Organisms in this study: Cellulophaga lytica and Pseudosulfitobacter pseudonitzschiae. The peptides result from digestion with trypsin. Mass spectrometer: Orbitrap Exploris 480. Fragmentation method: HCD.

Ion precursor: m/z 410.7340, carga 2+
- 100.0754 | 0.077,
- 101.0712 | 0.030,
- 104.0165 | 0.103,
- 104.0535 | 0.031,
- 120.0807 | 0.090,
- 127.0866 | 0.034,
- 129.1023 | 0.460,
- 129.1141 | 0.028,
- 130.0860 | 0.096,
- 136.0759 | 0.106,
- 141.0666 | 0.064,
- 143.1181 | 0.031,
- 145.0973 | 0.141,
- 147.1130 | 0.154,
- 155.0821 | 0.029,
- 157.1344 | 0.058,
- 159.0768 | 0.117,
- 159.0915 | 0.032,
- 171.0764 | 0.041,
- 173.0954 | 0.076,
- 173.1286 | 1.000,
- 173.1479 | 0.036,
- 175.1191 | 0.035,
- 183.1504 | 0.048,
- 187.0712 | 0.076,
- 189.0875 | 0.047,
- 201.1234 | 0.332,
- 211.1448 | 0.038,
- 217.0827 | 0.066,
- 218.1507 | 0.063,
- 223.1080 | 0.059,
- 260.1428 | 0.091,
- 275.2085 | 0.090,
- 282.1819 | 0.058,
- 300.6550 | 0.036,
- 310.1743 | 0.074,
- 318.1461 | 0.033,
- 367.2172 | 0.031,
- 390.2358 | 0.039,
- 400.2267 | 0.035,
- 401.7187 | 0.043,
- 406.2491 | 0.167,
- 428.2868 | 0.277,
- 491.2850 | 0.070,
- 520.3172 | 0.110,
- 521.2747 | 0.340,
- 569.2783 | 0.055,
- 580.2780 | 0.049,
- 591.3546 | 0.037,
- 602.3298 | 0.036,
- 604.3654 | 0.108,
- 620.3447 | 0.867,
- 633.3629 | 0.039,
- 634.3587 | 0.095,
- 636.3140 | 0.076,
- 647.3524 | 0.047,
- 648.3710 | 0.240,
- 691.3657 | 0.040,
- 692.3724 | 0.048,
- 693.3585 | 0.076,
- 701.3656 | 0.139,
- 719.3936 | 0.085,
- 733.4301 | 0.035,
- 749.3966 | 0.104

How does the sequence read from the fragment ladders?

The precursor is at m/z 410.7340, its charge is 2+, and its neutral mass is 819.453 Da.

y-ion ladder, read starting at the C-terminus, from H2O plus a proton (19.018):
y1 147.1130: +128.0952 = K
y2 275.2085: +128.0955 = K
y3 406.2491: +131.0406 = M
y4 521.2747: +115.0256 = D
y5 620.3447: +99.0700 = V
y6 733.4301: +113.0854 = L/I
MH+ minus the last y ion: 87.03 = S

We match the spectrum to SLVDMKK, calculated mass 819.452 Da. The ladders do not distinguish L from I.

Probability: 99%
Fragment annotation: imm M = 104.0535 | y1-H2O = 129.1023 | y1-NH3 = 130.0860 | y1 = 147.1130 | a2 = 173.1286 | b2 = 201.1234 | internal MK = 260.1428 | y2 = 275.2085 | b3-H2O = 282.1819 | y6^2+ = 367.2172 | y3 = 406.2491 | y4 = 521.2747 | y5-H2O = 602.3298 | y5 = 620.3447 | y6 = 733.4301